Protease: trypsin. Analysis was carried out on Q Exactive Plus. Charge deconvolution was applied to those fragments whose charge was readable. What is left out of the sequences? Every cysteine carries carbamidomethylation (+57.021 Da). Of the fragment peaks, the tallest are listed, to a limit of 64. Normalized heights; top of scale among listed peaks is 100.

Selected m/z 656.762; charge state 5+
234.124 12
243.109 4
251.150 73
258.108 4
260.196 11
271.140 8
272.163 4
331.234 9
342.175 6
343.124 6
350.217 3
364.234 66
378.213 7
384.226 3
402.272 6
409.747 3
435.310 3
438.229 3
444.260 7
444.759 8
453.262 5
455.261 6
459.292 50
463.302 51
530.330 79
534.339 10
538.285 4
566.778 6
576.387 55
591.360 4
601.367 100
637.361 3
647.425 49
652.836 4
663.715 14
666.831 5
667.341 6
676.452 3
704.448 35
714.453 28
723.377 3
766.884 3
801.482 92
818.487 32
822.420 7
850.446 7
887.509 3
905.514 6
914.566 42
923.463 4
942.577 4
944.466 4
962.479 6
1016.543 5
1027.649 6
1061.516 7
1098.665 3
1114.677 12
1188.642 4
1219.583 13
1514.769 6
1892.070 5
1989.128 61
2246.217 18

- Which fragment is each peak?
  y7	601.367
y9	801.482
y6	530.330
b2	251.150
b3	364.234
y20	1989.128
b5	576.387
b4	463.302
y5	459.292
b6	647.425
y10	914.566
b7	704.448
b8	818.487
y8	714.453
y23	2246.217
y20^3+	663.715
y12	1114.677
y2	260.196
y3	331.234
internal-AAGA	271.140
b9-18^2+	444.260
y4	402.272
b9	905.514
y11	1027.649
y19	1892.070
b9^2+	453.262
b10-18	1016.543
internal-EGA	258.108
internal-AGN	243.109
internal-HLV	350.217
b8^2+	409.747
b9-18	887.509
a4	435.310
a7	676.452

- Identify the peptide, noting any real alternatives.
  LHLVLAGNSEGAEPNADRLHASILSLAAGAALK 99%

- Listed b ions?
  b2, b3, b4, b5, b6, b7, b8 and b9.

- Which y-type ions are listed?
  y2, y3, y4, y5, y6, y7, y8, y9, y10, y11, y12, y19, y20 and y23.

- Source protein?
  Glucose/ribitol dehydrogenase family protein (sdr-1, A0A060HH82), residues 553 to 585.

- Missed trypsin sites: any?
  Yes, 1: after R18.